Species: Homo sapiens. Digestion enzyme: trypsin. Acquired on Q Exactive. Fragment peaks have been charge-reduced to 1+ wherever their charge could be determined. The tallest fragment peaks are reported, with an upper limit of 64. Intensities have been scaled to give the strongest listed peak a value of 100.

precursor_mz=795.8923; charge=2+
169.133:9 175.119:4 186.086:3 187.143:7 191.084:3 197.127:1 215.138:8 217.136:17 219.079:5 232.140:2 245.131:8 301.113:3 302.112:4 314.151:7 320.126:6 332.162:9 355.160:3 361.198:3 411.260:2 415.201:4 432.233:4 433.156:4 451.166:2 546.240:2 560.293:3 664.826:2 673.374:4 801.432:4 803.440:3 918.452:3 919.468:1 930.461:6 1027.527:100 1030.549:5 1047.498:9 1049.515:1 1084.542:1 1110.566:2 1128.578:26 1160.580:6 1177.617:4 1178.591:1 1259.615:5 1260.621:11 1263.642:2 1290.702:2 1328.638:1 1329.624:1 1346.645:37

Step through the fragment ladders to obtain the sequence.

For the precursor at m/z 795.8923 in charge state 2+, the neutral mass is 1589.770 Da.

From the C-terminus, the y series, with water plus one proton (19.018) as its origin:
y1 175.119: +156.101 = R
y2 361.198: +186.079 = W
y3 432.233: +71.035 = A
y4 560.293: +128.060 = Q
y5 673.374: +113.081 = L/I
y6 801.432: +128.058 = Q
y8 1027.527: +226.095 = maybe E + P; order not shown
y9 1128.578: +101.051 = T
y10 1259.615: +131.037 = M
y11 1346.645: +87.030 = S
Whole peptide (MH+) minus the last y ion: 244.13 = maybe F + P, or L/I + M; order not shown

b series (read from the N-terminus; start 1.007, a proton):
b2 245.131: +244.124 = maybe F + P, or L/I + M; order not shown
b3 332.162: +87.031 = S

That gives {244.124}SMT{226.095}QLQAWR; these steps do not settle the rest. L is written for L/I.

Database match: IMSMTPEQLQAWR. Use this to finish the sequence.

IM weighs 244.125, for the gap of 244.124.
PE weighs 226.095, for the gap of 226.095.
Calculated mass 1589.769 Da; observed 1589.770 Da.

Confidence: high
What each peak is:
m/z 175.119: y1
m/z 191.084: internal-MS-CO
m/z 217.136: a2
m/z 219.079: internal-MS
m/z 245.131: b2
m/z 314.151: b3-H2O
m/z 320.126: internal-SMT
m/z 332.162: b3
m/z 355.160: internal-PEQ
m/z 361.198: y2
m/z 432.233: y3
m/z 451.166: internal-MSMT
m/z 546.240: b5-H2O
m/z 560.293: y4
m/z 664.826: y11-H2O^2
m/z 673.374: y5
m/z 801.432: y6
m/z 1027.527: y8
m/z 1110.566: y9-H2O
m/z 1128.578: y9
m/z 1259.615: y10
m/z 1328.638: y11-H2O
m/z 1329.624: y11-NH3
m/z 1346.645: y11